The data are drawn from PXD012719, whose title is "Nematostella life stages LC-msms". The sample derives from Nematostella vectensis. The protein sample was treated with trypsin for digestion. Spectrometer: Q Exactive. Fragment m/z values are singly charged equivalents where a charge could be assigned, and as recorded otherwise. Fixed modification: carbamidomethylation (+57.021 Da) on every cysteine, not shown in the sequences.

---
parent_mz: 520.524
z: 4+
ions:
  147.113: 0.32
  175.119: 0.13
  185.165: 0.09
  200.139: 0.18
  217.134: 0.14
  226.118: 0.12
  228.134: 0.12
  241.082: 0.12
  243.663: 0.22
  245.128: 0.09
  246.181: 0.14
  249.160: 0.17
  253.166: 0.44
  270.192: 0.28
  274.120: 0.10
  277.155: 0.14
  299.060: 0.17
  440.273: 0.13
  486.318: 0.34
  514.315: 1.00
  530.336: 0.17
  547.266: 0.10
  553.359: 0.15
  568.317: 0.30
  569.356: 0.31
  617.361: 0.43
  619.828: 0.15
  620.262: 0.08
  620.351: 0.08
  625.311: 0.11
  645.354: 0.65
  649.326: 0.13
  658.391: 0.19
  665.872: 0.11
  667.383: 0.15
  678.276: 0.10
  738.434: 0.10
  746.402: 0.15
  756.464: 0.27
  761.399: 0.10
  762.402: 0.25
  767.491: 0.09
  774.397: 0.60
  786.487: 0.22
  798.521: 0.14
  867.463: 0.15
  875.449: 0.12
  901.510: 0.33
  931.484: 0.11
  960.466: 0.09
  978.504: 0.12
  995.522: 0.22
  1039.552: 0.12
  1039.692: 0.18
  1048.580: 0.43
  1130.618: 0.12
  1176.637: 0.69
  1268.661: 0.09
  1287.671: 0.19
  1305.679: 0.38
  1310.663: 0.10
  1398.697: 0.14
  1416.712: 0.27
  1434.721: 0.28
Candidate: IRPFMEEGAFDKQGNLVK, 0.99
Calculated mass: 2078.0619 Da
Matched intensity: 59%
Bond coverage: 12 of 17
From protein: Phytanoyl-CoA dioxygenase (NEMVEDRAFT_v1g164778, A7S038)
Protein positions: 72-89
Measured neutral mass: 2078.067 Da
Order not fixed by the main ion series: I1-R2, P3-F4, Q13-L16
Identified fragments: {"y(1)": 147.113, "y(2)": 246.181, "y(6)": 658.391, "y(7)": 786.487, "y(8)": 901.510, "y(9)": 1048.580, "y(11)": 1176.637, "y(12)": 1305.679, "y(13)": 1434.721, "b(2)": 270.192, "b(4)": 514.315, "b(5)": 645.354, "b(6)": 774.397, "b(8)": 960.466, "y(12)-H2O": 1287.671, "y(13)-H2O": 1416.712, "b(2)-NH3": 253.166, "b(3)-H2O++": 175.119, "a(4)": 486.318, "a(5)": 617.361, "a(6)": 746.402, "internal NL-CO": 200.139, "internal PF-CO": 217.134, "internal NL": 228.134, "internal PF": 245.128}